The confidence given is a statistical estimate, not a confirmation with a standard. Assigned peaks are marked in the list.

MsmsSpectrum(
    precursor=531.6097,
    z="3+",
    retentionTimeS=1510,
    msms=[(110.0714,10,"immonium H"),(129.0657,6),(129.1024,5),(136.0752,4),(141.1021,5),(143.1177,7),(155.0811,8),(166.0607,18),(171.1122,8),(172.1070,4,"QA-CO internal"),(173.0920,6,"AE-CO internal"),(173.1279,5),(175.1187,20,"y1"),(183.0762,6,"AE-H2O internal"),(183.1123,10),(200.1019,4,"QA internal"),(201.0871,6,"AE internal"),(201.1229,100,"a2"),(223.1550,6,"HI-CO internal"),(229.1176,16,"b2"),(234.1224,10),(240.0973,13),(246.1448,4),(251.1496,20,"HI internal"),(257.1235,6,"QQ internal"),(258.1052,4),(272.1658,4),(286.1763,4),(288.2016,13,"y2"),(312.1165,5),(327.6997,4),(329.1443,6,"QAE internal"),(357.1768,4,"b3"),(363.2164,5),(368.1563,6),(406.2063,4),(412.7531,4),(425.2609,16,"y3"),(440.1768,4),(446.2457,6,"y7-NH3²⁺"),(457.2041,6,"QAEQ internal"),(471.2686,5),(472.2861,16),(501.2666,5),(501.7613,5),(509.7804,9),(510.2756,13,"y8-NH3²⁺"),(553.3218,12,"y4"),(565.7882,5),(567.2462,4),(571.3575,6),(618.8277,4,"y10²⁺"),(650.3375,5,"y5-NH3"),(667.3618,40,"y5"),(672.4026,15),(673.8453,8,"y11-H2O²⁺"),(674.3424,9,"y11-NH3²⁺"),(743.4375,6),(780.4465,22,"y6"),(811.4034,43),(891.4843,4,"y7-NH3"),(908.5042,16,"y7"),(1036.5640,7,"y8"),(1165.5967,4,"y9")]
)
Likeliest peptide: DLQAEQQINQHIR
Assignment confidence: 0.99
Modified residues: none
Monoisotopic mass: 1591.8067 Da
Error: +0.4 ppm
Explained intensity: 60%
Bond coverage: 11 of 12
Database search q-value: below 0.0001
Neutral mass: 1591.807 Da
Residues the ladder does not order: D1-L2

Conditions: Proteolysis was carried out with trypsin. The fragmentation method was HCD, and the measurements were made on Q Exactive.